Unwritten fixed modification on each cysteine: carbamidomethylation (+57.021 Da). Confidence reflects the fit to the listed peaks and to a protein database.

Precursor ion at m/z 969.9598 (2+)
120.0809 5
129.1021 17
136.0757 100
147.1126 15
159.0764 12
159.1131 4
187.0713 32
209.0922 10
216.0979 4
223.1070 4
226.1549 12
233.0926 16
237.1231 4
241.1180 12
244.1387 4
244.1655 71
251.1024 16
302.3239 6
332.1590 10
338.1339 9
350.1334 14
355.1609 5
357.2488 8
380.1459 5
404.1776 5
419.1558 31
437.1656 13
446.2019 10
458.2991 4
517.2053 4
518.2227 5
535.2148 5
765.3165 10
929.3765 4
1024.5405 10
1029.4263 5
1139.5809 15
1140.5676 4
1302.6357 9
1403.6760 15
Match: GEYSVTYDGFNTFTIPK
Chance of being right: 99%
Lower-ranked matches: nothing close
Theoretical neutral mass: 1937.9047 Da; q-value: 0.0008; Termini: one end was not made by the enzyme
Matched peaks: 120.0809 imm F, 129.1021 y1-18, 136.0757 imm Y, 147.1126 y1, 159.0764 a2, 187.0713 b2, 216.0979 internal-NT, 223.1070 internal-YS-28, 226.1549 y2-18, 233.0926 internal-YS-18, 244.1655 y2, 251.1024 internal-YS, 350.1334 b3, 357.2488 y3, 380.1459 internal-EYS, 419.1558 b4-18, 437.1656 b4, 458.2991 y4, 518.2227 b5-18, 1024.5405 y9, 1139.5809 y10, 1302.6357 y11, 1403.6760 y12

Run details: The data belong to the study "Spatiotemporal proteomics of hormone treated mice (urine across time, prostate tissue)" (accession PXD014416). Material from Mus musculus was analysed. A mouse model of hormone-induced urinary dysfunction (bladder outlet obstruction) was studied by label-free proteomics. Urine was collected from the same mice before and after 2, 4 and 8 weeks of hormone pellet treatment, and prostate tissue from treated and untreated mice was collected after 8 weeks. Peptides were generated by digestion with trypsin. Instrument: Q Exactive, HCD.